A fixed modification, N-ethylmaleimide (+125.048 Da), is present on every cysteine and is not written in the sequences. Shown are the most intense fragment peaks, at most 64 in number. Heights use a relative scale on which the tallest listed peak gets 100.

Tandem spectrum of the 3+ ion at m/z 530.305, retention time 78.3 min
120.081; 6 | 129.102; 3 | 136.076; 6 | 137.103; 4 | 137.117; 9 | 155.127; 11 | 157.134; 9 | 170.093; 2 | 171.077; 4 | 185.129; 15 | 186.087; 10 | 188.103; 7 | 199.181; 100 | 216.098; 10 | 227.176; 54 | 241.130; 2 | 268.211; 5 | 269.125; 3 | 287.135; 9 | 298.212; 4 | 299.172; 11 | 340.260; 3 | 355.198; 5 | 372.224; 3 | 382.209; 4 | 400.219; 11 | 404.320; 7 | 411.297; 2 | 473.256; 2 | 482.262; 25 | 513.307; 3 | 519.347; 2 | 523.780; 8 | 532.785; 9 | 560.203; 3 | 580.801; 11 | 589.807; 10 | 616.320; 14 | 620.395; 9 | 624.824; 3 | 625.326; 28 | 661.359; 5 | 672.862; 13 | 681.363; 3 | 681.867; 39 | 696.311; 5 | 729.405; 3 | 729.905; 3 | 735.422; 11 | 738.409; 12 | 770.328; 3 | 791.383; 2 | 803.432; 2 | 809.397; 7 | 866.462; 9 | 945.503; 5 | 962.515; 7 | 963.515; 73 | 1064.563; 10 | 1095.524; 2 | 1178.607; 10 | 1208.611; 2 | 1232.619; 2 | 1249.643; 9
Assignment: ILIANTPMDTDK(+8)IK(+8) (very strong)
Mods: a heavy SILAC label on K12 and a heavy SILAC label on K14 | Monoisotopic mass: 1587.8877 Da | Intensity explained: 88% | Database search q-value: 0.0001 | From protein: T-complex protein 1 subunit beta (CCT2, Q9W392) | Residues: 237-250 | Taxon: Drosophila melanogaster | Observed mass: 1587.893 Da | Order taken from the database: none
Annotation:
ion	m/z
y1-H2O	137.117
y1	155.127
IA-CO internal	157.134
IA internal	185.129
AN internal	186.087
NT-CO internal	188.103
a2	199.181
NT internal	216.098
b2	227.176
y2	268.211
ANT-H2O internal	269.125
ANT internal	287.135
LIA internal	298.212
IAN internal	299.172
b3	340.260
IANT internal	400.219
y3	404.320
b4	411.297
y8-H2O^2	473.256
y8^2	482.262
y4	519.347
y9-H2O^2	523.780
y9^2	532.785
PMDTD internal	560.203
y10-H2O^2	580.801
y10^2	589.807
y11-H2O^2	616.320
y5	620.395
y11^2	625.326
y12-H2O^2	672.862
y12^2	681.867
PMDTDK(+8) internal	696.311
y13-H2O^2	729.405
y13-H2O^2+i	729.905
y6	735.422
y13^2	738.409
y7	866.462
y8-H2O	945.503
y8	963.515
y9	1064.563
y10	1178.607
y11-NH3	1232.619
y11	1249.643

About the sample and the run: The sample was obtained from Drosophila melanogaster. Enzymatic digestion was performed using trypsin. The measurements used Q Exactive Plus as the mass spectrometer and HCD for fragmentation.